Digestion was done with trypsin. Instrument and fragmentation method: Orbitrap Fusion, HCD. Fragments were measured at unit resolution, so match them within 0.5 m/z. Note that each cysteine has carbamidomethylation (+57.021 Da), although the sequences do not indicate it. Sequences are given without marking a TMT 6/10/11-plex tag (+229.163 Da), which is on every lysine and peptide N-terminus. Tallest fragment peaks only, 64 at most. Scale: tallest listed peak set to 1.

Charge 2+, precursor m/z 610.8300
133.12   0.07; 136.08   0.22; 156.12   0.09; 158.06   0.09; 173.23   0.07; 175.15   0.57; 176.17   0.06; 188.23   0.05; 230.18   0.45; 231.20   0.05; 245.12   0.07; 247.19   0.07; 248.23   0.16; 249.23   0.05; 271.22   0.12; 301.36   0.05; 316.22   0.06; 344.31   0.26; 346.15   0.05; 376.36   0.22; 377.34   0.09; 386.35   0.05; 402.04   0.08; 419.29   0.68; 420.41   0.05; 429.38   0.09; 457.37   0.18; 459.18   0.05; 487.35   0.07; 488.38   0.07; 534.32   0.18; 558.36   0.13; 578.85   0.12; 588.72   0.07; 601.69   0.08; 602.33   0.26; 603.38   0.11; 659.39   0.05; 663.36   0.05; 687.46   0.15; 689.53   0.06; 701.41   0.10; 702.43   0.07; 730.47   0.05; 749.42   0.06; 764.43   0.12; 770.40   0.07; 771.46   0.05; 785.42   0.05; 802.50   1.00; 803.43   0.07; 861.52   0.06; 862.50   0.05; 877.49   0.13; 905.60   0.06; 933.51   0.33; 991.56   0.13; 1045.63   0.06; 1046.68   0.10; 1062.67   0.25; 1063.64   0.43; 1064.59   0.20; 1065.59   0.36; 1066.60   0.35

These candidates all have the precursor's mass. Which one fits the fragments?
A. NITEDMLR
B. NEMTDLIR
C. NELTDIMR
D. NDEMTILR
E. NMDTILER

Pick A, NITEDMLR. Matched b and y ions stand at 13 for A, 5 for B, 8 for C, 7 for D and 5 for E.

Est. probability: 99%
Assigned peaks:
158.06	y1-NH3
175.15	y1
271.22	y2-NH3
316.22	a1
344.31	b1
419.29	y3
420.41	y3 isotope
429.38	a2
457.37	b2
534.32	y4
558.36	b3
601.69	precursor-H2O++
663.36	y5
687.46	b4
764.43	y6
785.42	b5-NH3
802.50	b5
803.43	b5 isotope
877.49	y7
905.60	a6
933.51	b6
1046.68	b7